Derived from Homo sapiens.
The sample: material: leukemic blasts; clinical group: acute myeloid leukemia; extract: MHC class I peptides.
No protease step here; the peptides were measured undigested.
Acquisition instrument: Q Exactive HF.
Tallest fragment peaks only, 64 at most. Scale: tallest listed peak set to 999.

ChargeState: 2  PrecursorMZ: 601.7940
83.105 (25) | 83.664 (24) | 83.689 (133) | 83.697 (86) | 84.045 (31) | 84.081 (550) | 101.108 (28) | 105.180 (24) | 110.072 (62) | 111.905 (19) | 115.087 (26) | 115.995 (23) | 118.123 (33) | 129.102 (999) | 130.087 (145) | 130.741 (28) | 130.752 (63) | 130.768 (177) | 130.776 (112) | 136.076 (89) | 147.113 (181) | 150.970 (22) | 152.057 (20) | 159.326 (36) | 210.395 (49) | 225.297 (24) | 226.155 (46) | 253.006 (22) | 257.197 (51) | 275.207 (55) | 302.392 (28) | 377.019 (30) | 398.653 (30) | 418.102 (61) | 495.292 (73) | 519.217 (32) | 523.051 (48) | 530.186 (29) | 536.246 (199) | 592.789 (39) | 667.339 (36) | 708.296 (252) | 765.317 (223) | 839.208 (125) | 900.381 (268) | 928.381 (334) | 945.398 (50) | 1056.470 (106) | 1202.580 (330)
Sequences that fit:
* RTYDGDGYKK	0.99
Monoisotopic mass: 1201.5728 Da
Backbone bonds with an ion: 5 of 9
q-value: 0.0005
Protein match: Diphosphoinositol polyphosphate phosphohydrolase 1 (NUDT3, O95989)
Protein positions: 10-19
Peaks accounted for: {"84.081": "imm. K-17", "101.108": "imm. K", "129.102": "y1-18", "130.087": "y1-17", "136.076": "imm. Y", "147.113": "y1", "257.197": "y2-18", "275.207": "y2", "495.292": "y4", "519.217": "b4-17", "536.246": "b4", "592.789": "precursor-18(2+)", "667.339": "y6", "708.296": "b6", "765.317": "b7", "900.381": "a8", "928.381": "b8", "1056.470": "b9", "1202.580": "precursor"}